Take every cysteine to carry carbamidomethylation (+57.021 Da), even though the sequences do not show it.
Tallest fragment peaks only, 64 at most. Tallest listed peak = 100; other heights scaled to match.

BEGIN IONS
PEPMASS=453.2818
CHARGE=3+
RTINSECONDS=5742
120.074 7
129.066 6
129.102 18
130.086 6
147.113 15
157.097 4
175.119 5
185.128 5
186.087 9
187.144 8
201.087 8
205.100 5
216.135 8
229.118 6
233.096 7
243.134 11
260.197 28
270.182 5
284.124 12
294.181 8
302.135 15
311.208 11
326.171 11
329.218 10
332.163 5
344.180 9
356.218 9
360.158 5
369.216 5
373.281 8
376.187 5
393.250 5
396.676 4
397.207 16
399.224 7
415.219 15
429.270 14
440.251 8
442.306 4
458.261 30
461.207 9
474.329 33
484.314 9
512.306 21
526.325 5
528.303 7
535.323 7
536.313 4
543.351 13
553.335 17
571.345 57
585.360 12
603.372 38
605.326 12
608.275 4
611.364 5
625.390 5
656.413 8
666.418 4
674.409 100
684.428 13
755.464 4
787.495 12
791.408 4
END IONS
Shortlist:
* SKLELLAETLLK 99%
PTMs: none
Calculated mass: 1356.8228 Da
Precursor mass error: +0.6 ppm
Matched intensity: 71%
Bond coverage: 10 of 11
Precursor neutral mass: 1356.824 Da
Order not fixed by the main ion series: S1-K2
Labelled peaks: y1-H2O (129.102); y1-NH3 (130.086); y1 (147.113); LA internal (185.128); y3²⁺ (187.144); AE internal (201.087); b2 (216.135); LE internal (243.134); y2 (260.197); AET-H2O internal (284.124); AET internal (302.135); b3-H2O (311.208); ETL-H2O internal (326.171); b3 (329.218); ETL internal (344.180); LEL internal (356.218); y3 (373.281); LAET internal (415.219); b4-H2O (440.251); b4 (458.261); y4 (474.329); KLEL internal (484.314); a5 (543.351); b5-H2O (553.335); b5 (571.345); y5-H2O (585.360); y5 (603.372); b6-H2O (666.418); y6 (674.409); b6 (684.428); b7 (755.464); y7 (787.495)

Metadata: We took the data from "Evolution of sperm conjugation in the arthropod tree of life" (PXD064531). Protease for the digest: trypsin. MS/MS acquired on Orbitrap Fusion Lumos.